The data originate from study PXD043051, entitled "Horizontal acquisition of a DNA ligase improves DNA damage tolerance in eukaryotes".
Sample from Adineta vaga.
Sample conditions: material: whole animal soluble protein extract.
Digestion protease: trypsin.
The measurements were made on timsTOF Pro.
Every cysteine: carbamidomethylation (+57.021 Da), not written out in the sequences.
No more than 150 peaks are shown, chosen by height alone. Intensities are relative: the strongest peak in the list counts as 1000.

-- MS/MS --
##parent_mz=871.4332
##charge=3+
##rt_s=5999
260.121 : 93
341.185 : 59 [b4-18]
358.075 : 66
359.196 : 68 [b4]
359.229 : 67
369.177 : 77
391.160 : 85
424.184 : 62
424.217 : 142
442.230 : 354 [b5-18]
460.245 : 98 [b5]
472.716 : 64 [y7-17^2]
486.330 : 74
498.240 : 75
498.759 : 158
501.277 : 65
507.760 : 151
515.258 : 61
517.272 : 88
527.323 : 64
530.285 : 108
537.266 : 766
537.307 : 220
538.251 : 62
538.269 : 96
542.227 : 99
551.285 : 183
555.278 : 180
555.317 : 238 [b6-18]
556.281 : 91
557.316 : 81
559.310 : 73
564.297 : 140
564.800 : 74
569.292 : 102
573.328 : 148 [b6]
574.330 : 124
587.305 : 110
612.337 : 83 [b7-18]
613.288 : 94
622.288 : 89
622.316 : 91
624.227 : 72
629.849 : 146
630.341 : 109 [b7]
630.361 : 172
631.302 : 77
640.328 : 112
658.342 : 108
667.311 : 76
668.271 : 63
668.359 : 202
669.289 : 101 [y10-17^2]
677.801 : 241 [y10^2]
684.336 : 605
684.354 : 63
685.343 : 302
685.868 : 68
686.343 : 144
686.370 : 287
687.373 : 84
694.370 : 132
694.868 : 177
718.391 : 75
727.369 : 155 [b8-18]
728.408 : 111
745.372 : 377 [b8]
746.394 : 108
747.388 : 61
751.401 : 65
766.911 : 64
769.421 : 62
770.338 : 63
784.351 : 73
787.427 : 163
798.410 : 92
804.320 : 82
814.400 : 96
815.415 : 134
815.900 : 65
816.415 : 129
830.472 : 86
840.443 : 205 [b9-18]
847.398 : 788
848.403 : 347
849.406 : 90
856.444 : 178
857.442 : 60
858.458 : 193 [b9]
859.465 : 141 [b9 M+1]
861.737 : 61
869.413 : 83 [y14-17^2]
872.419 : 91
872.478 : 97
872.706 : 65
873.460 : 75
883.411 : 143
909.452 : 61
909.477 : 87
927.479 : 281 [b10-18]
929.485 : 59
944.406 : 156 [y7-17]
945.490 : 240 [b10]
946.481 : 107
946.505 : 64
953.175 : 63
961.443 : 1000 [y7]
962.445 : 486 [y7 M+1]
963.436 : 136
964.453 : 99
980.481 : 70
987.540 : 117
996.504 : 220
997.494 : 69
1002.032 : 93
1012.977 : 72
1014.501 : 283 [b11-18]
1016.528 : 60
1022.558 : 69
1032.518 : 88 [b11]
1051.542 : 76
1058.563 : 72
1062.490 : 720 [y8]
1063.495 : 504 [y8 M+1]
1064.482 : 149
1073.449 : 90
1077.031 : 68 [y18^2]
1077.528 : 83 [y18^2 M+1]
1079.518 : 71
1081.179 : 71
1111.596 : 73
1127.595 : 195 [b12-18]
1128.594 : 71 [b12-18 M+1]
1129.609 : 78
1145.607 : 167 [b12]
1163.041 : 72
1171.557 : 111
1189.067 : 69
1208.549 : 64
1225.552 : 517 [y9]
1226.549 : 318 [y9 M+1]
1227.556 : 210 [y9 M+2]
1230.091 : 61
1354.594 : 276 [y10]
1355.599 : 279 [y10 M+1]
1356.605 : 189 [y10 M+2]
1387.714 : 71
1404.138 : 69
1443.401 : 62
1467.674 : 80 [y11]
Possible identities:
#1 SIASTIGDLSSLLEYTDYFNQFK (confident)
Elemental formula: C119H178N26O40 | Calculated mass: 2611.2694 Da | Precursor mass error: +3.2 ppm | Matched intensity: 40% | Backbone bonds with an ion: 13 of 22 | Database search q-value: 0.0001 | Precursor neutral mass: 2611.278 Da